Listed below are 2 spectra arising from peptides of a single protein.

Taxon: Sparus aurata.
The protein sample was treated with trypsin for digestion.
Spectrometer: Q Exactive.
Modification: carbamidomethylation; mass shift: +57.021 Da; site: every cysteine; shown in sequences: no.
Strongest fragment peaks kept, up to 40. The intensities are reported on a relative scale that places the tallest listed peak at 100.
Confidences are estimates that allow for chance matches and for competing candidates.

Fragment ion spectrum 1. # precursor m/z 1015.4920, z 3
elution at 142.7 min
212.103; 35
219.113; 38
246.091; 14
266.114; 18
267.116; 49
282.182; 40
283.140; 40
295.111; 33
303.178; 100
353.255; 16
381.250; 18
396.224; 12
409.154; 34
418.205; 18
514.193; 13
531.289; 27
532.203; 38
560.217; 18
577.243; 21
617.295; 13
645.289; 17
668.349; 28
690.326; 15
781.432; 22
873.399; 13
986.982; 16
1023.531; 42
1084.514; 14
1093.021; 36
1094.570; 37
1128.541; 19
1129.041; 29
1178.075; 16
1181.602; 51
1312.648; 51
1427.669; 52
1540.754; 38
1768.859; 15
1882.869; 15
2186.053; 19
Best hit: YMNPAIVAPDGFDIIDMSAGGQLHLDQR, probability 99%
Ion assignments:
- 212.103: int(NP)
- 246.091: int(MN)
- 267.116: a2
- 282.182: int(PAI)
- 283.140: int(NPA)
- 295.111: b2
- 303.178: y2
- 381.250: int(PAIV)
- 396.224: int(NPAI)
- 409.154: b3
- 418.205: y3
- 531.289: y4
- 532.203: int(PDGFD)
- 560.217: b5-NH3
- 577.243: b5
- 645.289: int(PDGFDI)
- 668.349: y5
- 690.326: b6
- 781.432: y6
- 986.982: y18++
- 1023.531: y9
- 1084.514: y20-NH3++
- 1093.021: y20++
- 1094.570: y10
- 1128.541: y21++
- 1129.041: y21++ isotope
- 1178.075: y22++
- 1181.602: y11
- 1312.648: y12
- 1427.669: y13
- 1540.754: y14
- 1768.859: y16

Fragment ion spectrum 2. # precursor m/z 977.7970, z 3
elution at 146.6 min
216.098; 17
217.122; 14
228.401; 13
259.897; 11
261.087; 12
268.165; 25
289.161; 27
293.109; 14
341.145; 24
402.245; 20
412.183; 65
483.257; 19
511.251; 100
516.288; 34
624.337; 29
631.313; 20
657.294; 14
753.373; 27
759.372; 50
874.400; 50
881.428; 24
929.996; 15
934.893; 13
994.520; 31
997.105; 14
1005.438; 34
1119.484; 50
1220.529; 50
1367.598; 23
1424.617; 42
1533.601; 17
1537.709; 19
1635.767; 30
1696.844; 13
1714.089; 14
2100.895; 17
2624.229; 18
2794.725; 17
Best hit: DPQAVIEQLTDSPLGFTNMDQDNLNR, probability 99%
Ion assignments:
- 216.098: int(TN)
- 268.165: int(PLG)
- 289.161: y2
- 341.145: b3
- 402.245: y3
- 412.183: b4
- 483.257: a5
- 511.251: b5
- 516.288: y4
- 624.337: b6
- 631.313: y5
- 753.373: b7
- 759.372: y6
- 874.400: y7
- 881.428: b8
- 994.520: b9
- 1005.438: y8
- 1119.484: y9
- 1220.529: y10
- 1367.598: y11
- 1424.617: y12
- 1537.709: y13

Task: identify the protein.
IQ motif containing GTPase activating protein 2 (IQGAP2, A0A671TM12).